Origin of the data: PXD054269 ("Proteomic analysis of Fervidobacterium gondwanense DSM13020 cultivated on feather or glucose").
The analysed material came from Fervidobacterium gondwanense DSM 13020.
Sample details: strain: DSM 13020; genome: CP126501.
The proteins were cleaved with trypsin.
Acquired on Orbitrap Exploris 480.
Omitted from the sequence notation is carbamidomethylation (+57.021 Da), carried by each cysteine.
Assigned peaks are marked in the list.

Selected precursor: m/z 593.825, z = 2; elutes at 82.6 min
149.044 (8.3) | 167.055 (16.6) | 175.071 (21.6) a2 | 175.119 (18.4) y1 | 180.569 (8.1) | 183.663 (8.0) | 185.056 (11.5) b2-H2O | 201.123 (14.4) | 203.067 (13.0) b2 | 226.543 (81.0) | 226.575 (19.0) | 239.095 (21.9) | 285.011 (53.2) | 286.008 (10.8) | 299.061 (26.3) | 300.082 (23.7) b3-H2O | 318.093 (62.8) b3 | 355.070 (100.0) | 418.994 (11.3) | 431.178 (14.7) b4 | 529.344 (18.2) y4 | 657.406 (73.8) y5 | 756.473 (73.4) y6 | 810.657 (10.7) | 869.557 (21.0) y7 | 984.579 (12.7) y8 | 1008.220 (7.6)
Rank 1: DSDLVQQLLR
Posterior probability: 0.99
Formula: C50H87N15O18 | Matched intensity: 48% | Backbone bonds with an ion: 6 of 9 | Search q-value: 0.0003 | From protein: Succinyl-diaminopimelate desuccinylase (SAMN02745226_01024, A0A1M7SL52) | Location: 383-392 | Neutral mass: 1185.635 Da | Residues the ladder does not order: D1-S2, Q7-L9